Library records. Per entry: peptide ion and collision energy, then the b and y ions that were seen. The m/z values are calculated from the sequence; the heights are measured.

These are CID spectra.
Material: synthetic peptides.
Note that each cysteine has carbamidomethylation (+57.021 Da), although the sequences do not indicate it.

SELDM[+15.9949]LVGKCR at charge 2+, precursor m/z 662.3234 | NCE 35
1) m=1149.53 h=5 <b10>
2) m=1107.56 h=5 <y9>
3) m=994.48 h=17 <y8>
4) m=989.50 h=2 <b9>
5) m=879.45 h=29 <y7>
6) m=861.40 h=3 <b8>
7) m=804.38 h=17 <b7>
8) m=732.42 h=25 <y6>
9) m=705.31 h=9 <b6>
10) m=619.33 h=57 <y5>
11) m=618.81 h=3 <y10(2+)>
12) m=592.23 h=7 <b5>
13) m=575.27 h=4 <b10(2+)>
14) m=554.29 h=52 <y9(2+)>
15) m=520.27 h=100 <y4>
16) m=497.74 h=13 <y8(2+)>
17) m=495.25 h=1 <b9(2+)>
18) m=463.24 h=11 <y3>
19) m=445.19 h=11 <b4>
20) m=440.23 h=29 <y7(2+)>
21) m=335.15 h=22 <y2>
22) m=330.17 h=6 <b3>
23) m=310.17 h=2 <y5(2+)>
24) m=217.08 h=10 <b2>

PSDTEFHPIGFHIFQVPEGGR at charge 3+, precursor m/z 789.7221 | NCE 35
1) m=1852.90 h=1 <b16>
2) m=1553.82 h=4 <y14>
3) m=1478.71 h=1 <b13>
4) m=1456.77 h=2 <y13>
5) m=1365.62 h=4 <b12>
6) m=1343.69 h=3 <y12>
7) m=1286.66 h=2 <y11>
8) m=1228.56 h=11 <b11>
9) m=1139.60 h=5 <y10>
10) m=1097.02 h=2 <b20(2+)>
11) m=1081.49 h=3 <b10>
12) m=1040.00 h=11 <b18(2+)>
13) m=1024.47 h=8 <b9>
14) m=1002.54 h=31 <y9>
15) m=984.00 h=15 <y17(2+)>
16) m=975.48 h=4 <b17(2+)>
17) m=926.95 h=79 <b16(2+)>
18) m=919.48 h=48 <y16(2+)>
19) m=911.39 h=3 <b8>
20) m=889.45 h=98 <y8>
21) m=877.42 h=52 <b15(2+)>
22) m=845.94 h=28 <y15(2+)>
23) m=814.34 h=58 <b7>
24) m=813.39 h=13 <b14(2+)>
25) m=777.41 h=100 <y14(2+)>
26) m=742.38 h=33 <y7>
27) m=739.86 h=69 <b13(2+)>
28) m=728.89 h=21 <y13(2+)>
29) m=683.31 h=78 <b12(2+)>
30) m=677.28 h=13 <b6>
31) m=672.35 h=14 <y12(2+)>
32) m=643.84 h=4 <y11(2+)>
33) m=614.33 h=28 <y6>
34) m=570.30 h=11 <y10(2+)>
35) m=541.25 h=3 <b10(2+)>
36) m=530.21 h=10 <b5>
37) m=515.26 h=72 <y5>
38) m=501.77 h=1 <y9(2+)>
39) m=456.20 h=2 <b8(2+)>
40) m=445.23 h=1 <y8(2+)>
41) m=418.20 h=1 <y4>
42) m=407.67 h=1 <b7(2+)>
43) m=401.17 h=4 <b4>
44) m=300.12 h=7 <b3>
45) m=289.16 h=11 <y3>
46) m=258.13 h=1 <y5(2+)>
47) m=232.14 h=1 <y2>

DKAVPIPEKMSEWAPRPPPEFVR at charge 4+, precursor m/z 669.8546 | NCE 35
1) m=1325.68 h=1 <b12>
2) m=1251.65 h=1 <b22(2+)>
3) m=1202.11 h=1 <b21(2+)>
4) m=1196.63 h=1 <b11>
5) m=1165.65 h=1 <y10>
6) m=1132.09 h=6 <y19(2+)>
7) m=1128.58 h=1 <b20(2+)>
8) m=1109.60 h=1 <b10>
9) m=1094.61 h=1 <y9>
10) m=1083.56 h=2 <y18(2+)>
11) m=1027.02 h=63 <y17(2+)>
12) m=1015.53 h=1 <b18(2+)>
13) m=997.56 h=1 <y8>
14) m=978.56 h=8 <b9>
15) m=978.49 h=8 <y16(2+)>
16) m=967.00 h=1 <b17(2+)>
17) m=918.48 h=3 <b16(2+)>
18) m=913.97 h=8 <y15(2+)>
19) m=854.46 h=1 <y22(3+)>
20) m=850.47 h=33 <b8>
21) m=849.92 h=27 <y14(2+)>
22) m=841.46 h=8 <y7>
23) m=840.43 h=7 <b15(2+)>
24) m=834.77 h=4 <b22(3+)>
25) m=811.76 h=100 <y21(3+)>
26) m=801.74 h=3 <b21(3+)>
27) m=791.90 h=7 <b14(2+)>
28) m=788.08 h=18 <y20(3+)>
29) m=784.40 h=32 <y13(2+)>
30) m=744.40 h=2 <y6>
31) m=740.89 h=6 <y12(2+)>
32) m=722.71 h=6 <y18(3+)>
33) m=721.42 h=1 <b7>
34) m=709.71 h=1 <b19(3+)>
35) m=677.36 h=18 <b18(3+)>
36) m=676.37 h=15 <y11(2+)>
37) m=663.34 h=1 <b12(2+)>
38) m=652.66 h=8 <y16(3+)>
39) m=647.35 h=5 <y5>
40) m=645.00 h=3 <b17(3+)>
41) m=624.37 h=11 <b6>
42) m=612.65 h=6 <b16(3+)>
43) m=609.65 h=11 <y15(3+)>
44) m=598.82 h=6 <b11(2+)>
45) m=583.33 h=8 <y10(2+)>
46) m=566.95 h=3 <y14(3+)>
47) m=560.62 h=2 <b15(3+)>
48) m=555.30 h=3 <b10(2+)>
49) m=550.30 h=2 <y4>
50) m=547.81 h=11 <y9(2+)>
51) m=528.27 h=1 <b14(3+)>
52) m=523.27 h=1 <y13(3+)>
53) m=511.29 h=2 <b5>
54) m=499.28 h=1 <y8(2+)>
55) m=494.26 h=1 <y12(3+)>
56) m=451.25 h=1 <y11(3+)>
57) m=421.26 h=5 <y3>
58) m=421.23 h=5 <y7(2+)>
59) m=414.23 h=19 <b4>
60) m=399.55 h=1 <b11(3+)>
61) m=389.22 h=1 <y10(3+)>
62) m=370.54 h=1 <b10(3+)>
63) m=365.54 h=1 <y9(3+)>
64) m=361.22 h=1 <b7(2+)>
65) m=333.19 h=1 <y8(3+)>
66) m=324.18 h=1 <y5(2+)>
67) m=315.17 h=5 <b3>
68) m=274.19 h=1 <y2>
69) m=256.15 h=1 <b5(2+)>
70) m=244.13 h=5 <b2>
71) m=211.13 h=3 <y3(2+)>
72) m=207.62 h=1 <b4(2+)>

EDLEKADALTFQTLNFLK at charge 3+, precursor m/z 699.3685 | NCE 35
1) m=1609.89 h=1 <y14>
2) m=1575.79 h=1 <b14>
3) m=1462.71 h=1 <b13>
4) m=1410.76 h=1 <y12>
5) m=1361.66 h=1 <b12>
6) m=1295.74 h=1 <y11>
7) m=1233.60 h=9 <b11>
8) m=1224.70 h=1 <y10>
9) m=1111.61 h=17 <y9>
10) m=1086.53 h=37 <b10>
11) m=1010.57 h=33 <y8>
12) m=985.48 h=39 <b9>
13) m=984.03 h=5 <y17(2+)>
14) m=926.51 h=11 <y16(2+)>
15) m=918.95 h=59 <b16(2+)>
16) m=872.40 h=13 <b8>
17) m=869.97 h=7 <y15(2+)>
18) m=863.50 h=81 <y7>
19) m=845.42 h=68 <b15(2+)>
20) m=805.45 h=3 <y14(2+)>
21) m=801.36 h=7 <b7>
22) m=741.40 h=4 <y13(2+)>
23) m=735.44 h=100 <y6>
24) m=731.86 h=67 <b13(2+)>
25) m=686.34 h=7 <b6>
26) m=681.33 h=56 <b12(2+)>
27) m=648.37 h=6 <y11(2+)>
28) m=634.39 h=59 <y5>
29) m=617.30 h=27 <b11(2+)>
30) m=615.30 h=5 <b5>
31) m=612.85 h=8 <y10(2+)>
32) m=556.31 h=19 <y9(2+)>
33) m=543.77 h=37 <b10(2+)>
34) m=521.31 h=76 <y4>
35) m=505.79 h=25 <y8(2+)>
36) m=493.25 h=12 <b9(2+)>
37) m=487.20 h=8 <b4>
38) m=432.25 h=11 <y7(2+)>
39) m=407.27 h=27 <y3>
40) m=401.18 h=1 <b7(2+)>
41) m=368.22 h=2 <y6(2+)>
42) m=358.16 h=2 <b3>
43) m=308.15 h=1 <b5(2+)>
44) m=261.16 h=3 <y4(2+)>
45) m=260.20 h=9 <y2>
46) m=245.08 h=2 <b2>
47) m=204.14 h=1 <y3(2+)>

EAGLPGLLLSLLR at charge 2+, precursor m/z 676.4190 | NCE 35
1) m=1222.79 h=1 <y12>
2) m=1177.72 h=2 <b12>
3) m=1151.75 h=4 <y11>
4) m=1094.73 h=1 <y10>
5) m=1064.64 h=2 <b11>
6) m=981.65 h=100 <y9>
7) m=951.55 h=2 <b10>
8) m=884.59 h=7 <y8>
9) m=864.52 h=8 <b9>
10) m=827.57 h=4 <y7>
11) m=751.43 h=6 <b8>
12) m=714.49 h=23 <y6>
13) m=638.35 h=5 <b7>
14) m=611.90 h=1 <y12(2+)>
15) m=601.40 h=17 <y5>
16) m=576.38 h=1 <y11(2+)>
17) m=547.87 h=4 <y10(2+)>
18) m=525.27 h=1 <b6>
19) m=491.33 h=78 <y9(2+)>
20) m=488.32 h=21 <y4>
21) m=468.25 h=1 <b5>
22) m=442.80 h=1 <y8(2+)>
23) m=414.29 h=1 <y7(2+)>
24) m=401.29 h=5 <y3>
25) m=371.19 h=22 <b4>
26) m=357.75 h=1 <y6(2+)>
27) m=288.20 h=3 <y2>
28) m=258.11 h=7 <b3>
29) m=201.09 h=1 <b2>

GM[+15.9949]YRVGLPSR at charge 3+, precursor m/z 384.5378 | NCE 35
1) m=793.40 h=12 <b7>
2) m=680.32 h=5 <b6>
3) m=628.38 h=1 <y6>
4) m=623.30 h=3 <b5>
5) m=547.79 h=1 <y9(2+)>
6) m=529.31 h=8 <y5>
7) m=524.23 h=4 <b4>
8) m=489.25 h=1 <b9(2+)>
9) m=474.27 h=56 <y8(2+)>
10) m=472.29 h=4 <y4>
11) m=445.73 h=2 <b8(2+)>
12) m=397.20 h=58 <b7(2+)>
13) m=392.74 h=4 <y7(2+)>
14) m=368.13 h=1 <b3>
15) m=359.20 h=100 <y3>
16) m=340.66 h=9 <b6(2+)>
17) m=314.69 h=1 <y6(2+)>
18) m=312.15 h=6 <b5(2+)>
19) m=265.16 h=1 <y5(2+)>
20) m=262.62 h=11 <b4(2+)>
21) m=262.15 h=11 <y2>
22) m=236.65 h=2 <y4(2+)>
23) m=205.06 h=6 <b2>
24) m=180.11 h=26 <y3(2+)>
25) m=175.12 h=1 <y1>

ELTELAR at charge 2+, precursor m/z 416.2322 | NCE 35
1) m=702.41 h=1 <y6>
2) m=657.35 h=1 <b6>
3) m=589.33 h=25 <y5>
4) m=586.31 h=1 <b5>
5) m=488.28 h=31 <y4>
6) m=473.22 h=1 <b4>
7) m=359.24 h=69 <y3>
8) m=351.71 h=1 <y6(2+)>
9) m=344.18 h=8 <b3>
10) m=295.17 h=41 <y5(2+)>
11) m=246.16 h=100 <y2>
12) m=244.65 h=1 <y4(2+)>
13) m=243.13 h=8 <b2>
14) m=175.12 h=15 <y1>

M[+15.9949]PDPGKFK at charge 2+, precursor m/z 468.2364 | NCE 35
1) m=789.36 h=7 <b7>
2) m=788.43 h=6 <y7>
3) m=691.38 h=18 <y6>
4) m=642.29 h=4 <b6>
5) m=576.35 h=100 <y5>
6) m=514.20 h=1 <b5>
7) m=479.30 h=1 <y4>
8) m=457.18 h=6 <b4>
9) m=422.28 h=3 <y3>
10) m=395.18 h=3 <b7(2+)>
11) m=394.72 h=3 <y7(2+)>
12) m=360.12 h=64 <b3>
13) m=346.19 h=3 <y6(2+)>
14) m=321.65 h=1 <b6(2+)>
15) m=294.18 h=10 <y2>
16) m=288.68 h=4 <y5(2+)>
17) m=245.10 h=20 <b2>
18) m=240.15 h=1 <y4(2+)>
19) m=147.11 h=2 <y1>

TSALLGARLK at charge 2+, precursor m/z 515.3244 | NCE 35
1) m=928.59 h=1 <y9>
2) m=883.54 h=10 <b9>
3) m=841.56 h=9 <y8>
4) m=770.52 h=24 <y7>
5) m=770.45 h=24 <b8>
6) m=657.44 h=65 <y6>
7) m=614.35 h=1 <b7>
8) m=544.36 h=100 <y5>
9) m=543.31 h=1 <b6>
10) m=487.34 h=13 <y4>
11) m=486.29 h=12 <b5>
12) m=464.80 h=9 <y9(2+)>
13) m=442.27 h=2 <b9(2+)>
14) m=421.28 h=22 <y8(2+)>
15) m=416.30 h=10 <y3>
16) m=385.77 h=9 <y7(2+)>
17) m=385.73 h=9 <b8(2+)>
18) m=373.21 h=19 <b4>
19) m=329.22 h=4 <y6(2+)>
20) m=260.20 h=18 <y2>
21) m=260.12 h=18 <b3>
22) m=189.09 h=2 <b2>
23) m=147.11 h=1 <y1>

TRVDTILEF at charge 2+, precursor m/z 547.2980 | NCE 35
1) m=992.54 h=1 <y8>
2) m=928.51 h=83 <b8>
3) m=836.44 h=2 <y7>
4) m=799.47 h=75 <b7>
5) m=737.37 h=1 <y6>
6) m=686.38 h=43 <b6>
7) m=622.34 h=1 <y5>
8) m=573.30 h=5 <b5>
9) m=521.30 h=3 <y4>
10) m=472.25 h=3 <b4>
11) m=464.76 h=100 <b8(2+)>
12) m=408.21 h=23 <y3>
13) m=400.24 h=10 <b7(2+)>
14) m=357.22 h=1 <b3>
15) m=343.70 h=1 <b6(2+)>
16) m=295.13 h=19 <y2>
17) m=287.15 h=1 <b5(2+)>
18) m=258.16 h=2 <b2>
19) m=166.09 h=18 <y1>

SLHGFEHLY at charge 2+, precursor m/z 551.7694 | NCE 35
1) m=921.46 h=3 <b8>
2) m=902.42 h=7 <y7>
3) m=808.37 h=18 <b7>
4) m=765.36 h=24 <y6>
5) m=708.34 h=3 <y5>
6) m=671.31 h=3 <b6>
7) m=561.27 h=1 <y4>
8) m=508.25 h=3 <y8(2+)>
9) m=461.23 h=83 <b8(2+)>
10) m=451.71 h=100 <y7(2+)>
11) m=432.22 h=5 <y3>
12) m=404.69 h=29 <b7(2+)>
13) m=395.20 h=4 <b4>
14) m=383.18 h=1 <y6(2+)>
15) m=338.18 h=10 <b3>
16) m=336.16 h=1 <b6(2+)>
17) m=295.17 h=9 <y2>
18) m=281.14 h=1 <y4(2+)>
19) m=201.12 h=2 <b2>
20) m=198.11 h=1 <b4(2+)>
21) m=182.08 h=4 <y1>

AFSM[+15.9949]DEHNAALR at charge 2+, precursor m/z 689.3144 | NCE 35
1) m=1306.58 h=1 <y11>
2) m=1203.51 h=11 <b11>
3) m=1159.52 h=10 <y10>
4) m=1090.43 h=8 <b10>
5) m=1072.48 h=5 <y9>
6) m=1019.39 h=7 <b9>
7) m=948.35 h=7 <b8>
8) m=925.45 h=28 <y8>
9) m=834.31 h=11 <b7>
10) m=810.42 h=28 <y7>
11) m=697.25 h=1 <b6>
12) m=681.38 h=35 <y6>
13) m=653.80 h=11 <y11(2+)>
14) m=602.26 h=1 <b11(2+)>
15) m=580.26 h=100 <y10(2+)>
16) m=568.21 h=4 <b5>
17) m=544.32 h=31 <y5>
18) m=536.75 h=17 <y9(2+)>
19) m=510.20 h=1 <b9(2+)>
20) m=474.68 h=1 <b8(2+)>
21) m=463.23 h=5 <y8(2+)>
22) m=453.18 h=1 <b4>
23) m=430.28 h=15 <y4>
24) m=417.66 h=1 <b7(2+)>
25) m=405.71 h=2 <y7(2+)>
26) m=359.24 h=11 <y3>
27) m=341.19 h=1 <y6(2+)>
28) m=306.14 h=3 <b3>
29) m=288.20 h=9 <y2>
30) m=219.11 h=2 <b2>

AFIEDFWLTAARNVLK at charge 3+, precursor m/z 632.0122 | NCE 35
1) m=1421.72 h=1 <b12>
2) m=1318.76 h=1 <y11>
3) m=1194.58 h=1 <b10>
4) m=1123.55 h=1 <b9>
5) m=1022.50 h=1 <b8>
6) m=985.62 h=1 <y9>
7) m=912.00 h=4 <y15(2+)>
8) m=909.41 h=1 <b7>
9) m=874.46 h=1 <b15(2+)>
10) m=872.53 h=1 <y8>
11) m=838.46 h=100 <y14(2+)>
12) m=817.92 h=1 <b14(2+)>
13) m=781.92 h=47 <y13(2+)>
14) m=771.48 h=1 <y7>
15) m=723.33 h=1 <b6>
16) m=717.40 h=12 <y12(2+)>
17) m=711.36 h=1 <b12(2+)>
18) m=700.45 h=1 <y6>
19) m=659.89 h=3 <y11(2+)>
20) m=586.35 h=2 <y10(2+)>
21) m=576.27 h=4 <b5>
22) m=493.31 h=1 <y9(2+)>
23) m=473.31 h=1 <y4>
24) m=461.24 h=2 <b4>
25) m=436.77 h=1 <y8(2+)>
26) m=386.25 h=1 <y7(2+)>
27) m=359.27 h=1 <y3>
28) m=350.73 h=1 <y6(2+)>
29) m=332.20 h=4 <b3>
30) m=315.21 h=1 <y5(2+)>
31) m=260.20 h=1 <y2>
32) m=237.16 h=1 <y4(2+)>
33) m=219.11 h=12 <b2>

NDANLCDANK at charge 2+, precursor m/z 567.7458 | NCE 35
1) m=1020.44 h=2 <y9>
2) m=988.38 h=8 <b9>
3) m=905.41 h=69 <y8>
4) m=874.34 h=5 <b8>
5) m=834.38 h=91 <y7>
6) m=803.30 h=10 <b7>
7) m=720.33 h=54 <y6>
8) m=688.27 h=9 <b6>
9) m=607.25 h=100 <y5>
10) m=528.24 h=52 <b5>
11) m=510.72 h=8 <y9(2+)>
12) m=453.21 h=5 <y8(2+)>
13) m=447.22 h=27 <y4>
14) m=417.69 h=2 <y7(2+)>
15) m=415.16 h=23 <b4>
16) m=332.19 h=11 <y3>
17) m=304.13 h=1 <y5(2+)>
18) m=301.11 h=35 <b3>
19) m=261.16 h=10 <y2>
20) m=230.08 h=38 <b2>